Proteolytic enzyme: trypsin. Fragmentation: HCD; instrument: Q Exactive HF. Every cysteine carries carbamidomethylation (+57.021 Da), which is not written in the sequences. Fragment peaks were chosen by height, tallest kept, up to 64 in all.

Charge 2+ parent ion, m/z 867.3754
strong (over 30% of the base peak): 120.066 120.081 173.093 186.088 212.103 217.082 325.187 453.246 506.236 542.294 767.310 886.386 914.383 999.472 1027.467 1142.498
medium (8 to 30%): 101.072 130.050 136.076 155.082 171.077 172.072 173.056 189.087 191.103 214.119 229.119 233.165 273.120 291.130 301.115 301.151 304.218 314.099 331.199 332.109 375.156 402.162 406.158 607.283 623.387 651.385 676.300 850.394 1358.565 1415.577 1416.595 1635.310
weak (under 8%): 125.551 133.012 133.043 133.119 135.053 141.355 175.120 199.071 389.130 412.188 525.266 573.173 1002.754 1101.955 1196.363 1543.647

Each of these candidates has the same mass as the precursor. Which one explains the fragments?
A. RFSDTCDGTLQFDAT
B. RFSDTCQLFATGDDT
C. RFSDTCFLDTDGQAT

C
The number of matched b and y ions is 6 for A, 4 for B and 11 for C.

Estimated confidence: 99%
Fragment matches:
1142.498  b9
914.383  b7
1027.467  b8
506.236  b4
120.081  immonium F
999.472  a8
767.310  b6
217.082  internal DT
173.093  y2-H2O
186.088  internal GQ
886.386  a7
120.066  y1
301.115  internal DGQ
1358.565  b11
607.283  b5
314.099  internal DTD-H2O
101.072  immonium Q
229.119  internal LD
173.056  internal DG
191.103  y2
189.087  internal DT-CO
1415.577  b12
301.151  y3-H2O
402.162  internal TDGQ
332.109  internal DTD
1543.647  b13
389.130  internal DTDG
199.071  internal DT-H2O
133.043  immonium C(cam)